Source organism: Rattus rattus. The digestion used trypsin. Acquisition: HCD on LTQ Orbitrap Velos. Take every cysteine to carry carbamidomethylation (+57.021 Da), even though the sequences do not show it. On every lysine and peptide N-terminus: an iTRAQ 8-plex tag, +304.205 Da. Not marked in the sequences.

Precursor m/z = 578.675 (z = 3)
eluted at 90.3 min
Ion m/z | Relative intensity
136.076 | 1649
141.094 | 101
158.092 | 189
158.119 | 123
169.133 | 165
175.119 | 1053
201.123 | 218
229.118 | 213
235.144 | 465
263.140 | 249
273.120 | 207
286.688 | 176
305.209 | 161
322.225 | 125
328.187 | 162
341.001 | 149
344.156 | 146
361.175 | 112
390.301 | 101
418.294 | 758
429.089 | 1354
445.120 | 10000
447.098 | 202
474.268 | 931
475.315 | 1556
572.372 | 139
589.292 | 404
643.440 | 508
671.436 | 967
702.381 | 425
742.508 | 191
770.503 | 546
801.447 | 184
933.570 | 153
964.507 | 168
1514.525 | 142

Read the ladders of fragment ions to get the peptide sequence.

The neutral mass calculated from the precursor m/z 578.675 and charge 3+ is 1733.003 Da.

y-ion series, C-terminus onward, starting at 19.018 (water plus a proton):
y1 175.119: +156.101 = R
y3 361.175: +186.056 = perhaps A + D, or E + G (order unknown)
y4 474.268: +113.093 = L/I
y5 589.292: +115.024 = D
y6 702.381: +113.089 = L/I
y7 801.447: +99.066 = V
y8 964.507: +163.060 = Y
Last y -> MH+ (whole peptide): 769.50 = an unassigned stretch

b-ion series, N-terminus onward, starting at 1.007 (a proton):
b1 418.294: +417.287 = L/I with the terminal +304.21
b2 475.315: +57.021 = G
b3 572.372: +97.057 = P
b4 671.436: +99.064 = V
b5 770.503: +99.067 = V
b6 933.570: +163.067 = Y

From these steps alone: LGPVVYVLDL{186.056}R. L is written for L/I.

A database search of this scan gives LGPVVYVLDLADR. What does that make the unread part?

186.056 = AD (calculated 186.064)
The whole peptide comes to 1733.003 Da, against 1733.003 measured.

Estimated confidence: 0.99
Peak annotations: immonium Y 136.076, y1-NH3 158.092, y1 175.119, y4-NH3++ 229.118, int VY-CO 235.144, int VY 263.140, y2-NH3 273.120, cleaved tag 305.209, int VLD 328.187, y3-NH3 344.156, y3 361.175, a1 390.301, b1 418.294, y4 474.268, b2 475.315, b3 572.372, y5 589.292, a4 643.440, b4 671.436, y6 702.381, a5 742.508, b5 770.503, y7 801.447, b6 933.570, y8 964.507